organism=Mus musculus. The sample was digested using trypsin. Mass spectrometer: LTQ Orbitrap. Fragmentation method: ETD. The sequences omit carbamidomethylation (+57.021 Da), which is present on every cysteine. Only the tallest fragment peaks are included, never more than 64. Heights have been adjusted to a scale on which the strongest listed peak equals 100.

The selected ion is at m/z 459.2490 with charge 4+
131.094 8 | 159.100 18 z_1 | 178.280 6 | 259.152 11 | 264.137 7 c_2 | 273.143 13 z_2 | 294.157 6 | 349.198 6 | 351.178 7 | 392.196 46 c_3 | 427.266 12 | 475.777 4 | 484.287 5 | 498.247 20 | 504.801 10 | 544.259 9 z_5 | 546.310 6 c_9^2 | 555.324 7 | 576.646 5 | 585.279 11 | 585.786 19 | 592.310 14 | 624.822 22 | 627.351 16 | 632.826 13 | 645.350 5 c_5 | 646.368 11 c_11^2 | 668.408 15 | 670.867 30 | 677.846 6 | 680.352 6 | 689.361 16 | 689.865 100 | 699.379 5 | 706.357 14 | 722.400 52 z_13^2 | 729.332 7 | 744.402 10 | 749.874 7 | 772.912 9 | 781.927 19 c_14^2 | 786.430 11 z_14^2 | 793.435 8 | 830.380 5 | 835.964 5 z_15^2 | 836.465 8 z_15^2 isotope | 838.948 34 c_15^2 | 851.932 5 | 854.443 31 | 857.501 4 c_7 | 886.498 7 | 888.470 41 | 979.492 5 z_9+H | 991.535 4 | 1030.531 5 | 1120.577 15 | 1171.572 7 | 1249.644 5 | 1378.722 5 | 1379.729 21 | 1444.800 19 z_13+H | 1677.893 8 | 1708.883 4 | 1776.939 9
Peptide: M(+15.99)VQRPVIHPLSSPSNR
P(correct): 0.99
Mods: oxidation on M1
Formula: C78H132N26O23S
Monoisotopic mass: 1832.9679 Da
Observed mass: 1832.967 Da